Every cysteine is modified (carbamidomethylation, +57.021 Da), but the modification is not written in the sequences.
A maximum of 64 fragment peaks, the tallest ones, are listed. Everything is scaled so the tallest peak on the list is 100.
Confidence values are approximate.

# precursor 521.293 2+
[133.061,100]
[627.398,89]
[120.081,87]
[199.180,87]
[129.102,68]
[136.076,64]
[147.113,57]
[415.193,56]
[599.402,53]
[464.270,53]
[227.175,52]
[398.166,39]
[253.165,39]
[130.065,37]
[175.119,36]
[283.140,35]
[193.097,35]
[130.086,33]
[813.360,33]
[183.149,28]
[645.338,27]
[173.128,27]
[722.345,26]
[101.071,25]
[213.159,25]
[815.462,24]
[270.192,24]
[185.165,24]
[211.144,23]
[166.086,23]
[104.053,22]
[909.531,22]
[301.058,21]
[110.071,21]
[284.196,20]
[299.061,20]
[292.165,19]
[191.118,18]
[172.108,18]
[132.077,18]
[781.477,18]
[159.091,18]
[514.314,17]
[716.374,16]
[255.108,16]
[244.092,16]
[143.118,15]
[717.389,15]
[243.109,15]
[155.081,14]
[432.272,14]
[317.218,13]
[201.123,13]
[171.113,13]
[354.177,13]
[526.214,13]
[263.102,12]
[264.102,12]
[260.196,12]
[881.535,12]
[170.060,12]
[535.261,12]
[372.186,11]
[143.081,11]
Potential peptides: {"IRPFLPGQN": "confident"}
Modifications: none; Formula: C48H76N14O12; Calculated mass: 1040.5767 Da; Matched intensity: 35%; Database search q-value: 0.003; Measured neutral mass: 1040.571 Da; Specificity: one end was not made by the enzyme
Peak assignments: y1 (133.061), y4 (415.193), b2 (270.192), b4 (514.314), b5 (627.398), b7 (781.477), b8 (909.531), y2-H2O (243.109), y2-NH3 (244.092), y4-NH3 (398.166), b2-NH3 (253.165), a5 (599.402), a8 (881.535), int. PGQ (283.140), immonium Q (101.071), immonium F (120.081)

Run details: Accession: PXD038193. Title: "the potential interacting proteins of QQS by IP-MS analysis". The sample originates from Arabidopsis thaliana. Recorded for this sample: material: anthers; time: flower stage 12-15; genotype: QQS overexpression (35S:QQS-GFP); extract: anti-GFP immunoprecipitation. The protease here was trypsin. Setup: LTQ, HCD.